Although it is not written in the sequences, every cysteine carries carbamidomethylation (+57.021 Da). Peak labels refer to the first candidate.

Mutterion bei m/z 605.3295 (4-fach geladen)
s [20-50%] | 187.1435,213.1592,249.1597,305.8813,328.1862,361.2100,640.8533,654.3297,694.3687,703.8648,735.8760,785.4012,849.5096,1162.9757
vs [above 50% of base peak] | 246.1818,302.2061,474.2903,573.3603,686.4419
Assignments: [(573.3603, "y5"), (246.1818, "y2"), (686.4419, "y6"), (474.2903, "y4"), (654.3297, "b13²⁺"), (785.4012, "b15²⁺"), (328.1862, "internal VLD"), (849.5096, "y7"), (703.8648, "b14²⁺"), (213.1592, "internal LV"), (361.2100, "y3")]
Ranked matches:
* VADAHLDKVESAAVYYLVLDVK (0.90)
Modified residues: none
Chemical formula: C111H176N26O34
Precursor mass error: +1.9 ppm
Share of listed intensity explained: 66%
Neutral mass: 2417.289 Da

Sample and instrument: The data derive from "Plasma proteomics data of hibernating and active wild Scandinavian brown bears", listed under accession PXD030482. Sample origin: Ursus arctos arctos. Conditions of this sample: material: blood plasma (EDTA); extract: 50K MWCO filter permeate. The proteins had been digested by trypsin. Instrument used: Q Exactive HF. Fragmentation used: HCD.